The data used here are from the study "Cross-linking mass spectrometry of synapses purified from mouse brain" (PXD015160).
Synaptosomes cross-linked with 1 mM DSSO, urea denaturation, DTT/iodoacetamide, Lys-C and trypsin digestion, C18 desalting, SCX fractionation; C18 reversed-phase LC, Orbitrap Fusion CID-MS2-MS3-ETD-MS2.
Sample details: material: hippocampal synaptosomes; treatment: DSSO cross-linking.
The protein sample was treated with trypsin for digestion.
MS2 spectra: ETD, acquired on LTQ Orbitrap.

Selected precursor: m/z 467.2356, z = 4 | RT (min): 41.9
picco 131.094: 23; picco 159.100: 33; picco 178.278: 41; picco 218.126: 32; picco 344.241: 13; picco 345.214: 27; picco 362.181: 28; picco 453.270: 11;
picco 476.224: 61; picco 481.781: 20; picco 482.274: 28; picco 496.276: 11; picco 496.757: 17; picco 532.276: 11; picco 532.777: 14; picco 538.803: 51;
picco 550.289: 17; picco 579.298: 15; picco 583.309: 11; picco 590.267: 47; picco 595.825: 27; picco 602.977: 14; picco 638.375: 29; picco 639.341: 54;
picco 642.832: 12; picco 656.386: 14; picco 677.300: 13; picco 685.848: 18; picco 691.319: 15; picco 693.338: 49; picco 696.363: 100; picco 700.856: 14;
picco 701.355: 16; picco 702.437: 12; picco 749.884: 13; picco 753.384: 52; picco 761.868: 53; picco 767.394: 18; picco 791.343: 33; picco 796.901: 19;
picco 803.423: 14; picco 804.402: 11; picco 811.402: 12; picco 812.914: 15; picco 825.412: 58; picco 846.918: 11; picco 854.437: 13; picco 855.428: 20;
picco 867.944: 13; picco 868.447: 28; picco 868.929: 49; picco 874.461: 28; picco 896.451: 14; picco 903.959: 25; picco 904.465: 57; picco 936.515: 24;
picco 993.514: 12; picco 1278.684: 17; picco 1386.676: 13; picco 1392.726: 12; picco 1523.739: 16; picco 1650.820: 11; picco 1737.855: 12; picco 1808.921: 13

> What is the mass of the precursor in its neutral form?
Computed: 1864.913 Da. Method: (m/z − 1.00728) × 4.

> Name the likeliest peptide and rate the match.
1. DLVHRLPGGNNSNNSGSK: high, 99%

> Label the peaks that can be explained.
| m/z | ion |
|---|---|
| 131.094 | z_1 |
| 218.126 | z_2 |
| 362.181 | z_4 |
| 476.224 | z_5 |
| 590.267 | z_6 |
| 677.300 | z_7 |
| 791.343 | z_8 |
| 693.338 | z_14 2+ |
| 761.868 | z_15 2+ |
| 811.402 | z_16 2+ |
| 867.944 | z_17 2+ |
| 345.214 | c_3 |
| 482.274 | c_4 |
| 638.375 | c_5 |
| 453.270 | c_8 2+ |
| 481.781 | c_9 2+ |
| 538.803 | c_10 2+ |
| 595.825 | c_11 2+ |
| 639.341 | c_12 2+ |
| 696.363 | c_13 2+ |
| 753.384 | c_14 2+ |
| 796.901 | c_15 2+ |
| 825.412 | c_16 2+ |
| 868.929 | c_17 2+ |
| 1386.676 | z_14+H |
| 1523.739 | z_15+H |

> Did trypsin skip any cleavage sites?
Yes; the enzyme missed 1, after R5.

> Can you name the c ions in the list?
c3, c4, c5, c8, c9, c10, c11, c12, c13, c14, c15, c16 and c17.